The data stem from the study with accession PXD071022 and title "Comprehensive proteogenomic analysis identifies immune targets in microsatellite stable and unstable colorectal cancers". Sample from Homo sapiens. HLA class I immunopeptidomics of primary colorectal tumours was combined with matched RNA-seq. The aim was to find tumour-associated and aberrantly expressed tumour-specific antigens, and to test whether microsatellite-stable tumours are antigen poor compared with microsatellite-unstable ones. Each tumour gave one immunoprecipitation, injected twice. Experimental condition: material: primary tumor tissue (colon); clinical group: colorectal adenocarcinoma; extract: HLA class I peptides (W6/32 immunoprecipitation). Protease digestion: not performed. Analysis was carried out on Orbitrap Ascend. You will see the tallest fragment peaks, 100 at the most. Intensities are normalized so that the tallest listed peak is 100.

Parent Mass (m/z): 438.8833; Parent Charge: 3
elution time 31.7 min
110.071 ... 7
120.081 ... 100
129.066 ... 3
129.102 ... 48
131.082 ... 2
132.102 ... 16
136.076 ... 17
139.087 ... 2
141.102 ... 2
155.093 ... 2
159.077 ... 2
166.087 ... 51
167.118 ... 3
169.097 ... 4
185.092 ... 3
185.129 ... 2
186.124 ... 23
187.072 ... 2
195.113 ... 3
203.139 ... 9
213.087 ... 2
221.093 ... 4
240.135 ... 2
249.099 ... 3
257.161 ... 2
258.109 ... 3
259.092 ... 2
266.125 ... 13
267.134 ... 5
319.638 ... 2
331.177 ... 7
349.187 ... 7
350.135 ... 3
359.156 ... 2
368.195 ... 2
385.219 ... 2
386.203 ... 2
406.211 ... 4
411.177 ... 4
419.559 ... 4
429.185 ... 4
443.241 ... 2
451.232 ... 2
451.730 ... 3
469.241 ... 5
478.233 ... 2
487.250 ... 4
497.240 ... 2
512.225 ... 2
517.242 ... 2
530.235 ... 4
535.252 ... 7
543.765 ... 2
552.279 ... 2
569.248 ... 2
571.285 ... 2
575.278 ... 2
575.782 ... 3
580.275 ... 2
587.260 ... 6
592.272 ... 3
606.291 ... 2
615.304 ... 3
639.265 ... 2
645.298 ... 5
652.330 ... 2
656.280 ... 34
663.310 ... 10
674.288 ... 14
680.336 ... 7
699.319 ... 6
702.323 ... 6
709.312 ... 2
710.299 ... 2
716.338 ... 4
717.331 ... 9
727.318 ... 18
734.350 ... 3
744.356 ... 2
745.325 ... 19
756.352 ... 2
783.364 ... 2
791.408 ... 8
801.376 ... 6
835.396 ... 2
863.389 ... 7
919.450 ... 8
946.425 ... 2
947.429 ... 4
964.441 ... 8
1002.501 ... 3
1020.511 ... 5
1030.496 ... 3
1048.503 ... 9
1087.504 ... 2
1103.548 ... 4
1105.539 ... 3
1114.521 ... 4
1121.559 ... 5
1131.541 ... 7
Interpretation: GKYGEGAKQETF
Estimated probability: 99%
Modified residues: none
Chemical formula: C58H87N15O20
Calculated mass: 1313.6252 Da
Precursor error: +2.2 ppm
Explained intensity: 46%
Bond coverage: 9 of 11
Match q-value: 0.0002
Protein match: Solute carrier family 35 member B1 (SLC35B1, P78383)
Stretches of unproven order: G1-K2, Q9-E10
Identified fragments:
  120.08 Imm-F
  129.07 internal GA
  136.08 Imm-Y
  159.08 internal GE-CO
  166.09 y(1)
  169.10 b(2)-NH3
  186.12 b(2)
  187.07 internal GE
  221.09 internal YG
  257.16 internal KQ
  258.11 internal QE
  267.13 y(2)
  331.18 b(3)-H2O
  349.19 b(3)
  350.14 internal YGE
  359.16 internal QET
  368.20 internal KQE-H2O
  385.22 internal GAKQ
  386.20 internal KQE
  406.21 b(4)
  451.23 b(9)-H2O^2+
  478.23 internal KYGE
  487.25 internal KQET
  517.24 b(5)-H2O
  535.25 b(5)
  575.28 b(11)^2+
  592.27 b(6)
  645.30 b(7)-H2O
  652.33 y(5)
  663.31 b(7)
  791.41 b(8)
  1020.51 a(10)
  1030.50 b(10)-H2O
  1048.50 b(10)
  1131.54 b(11)-H2O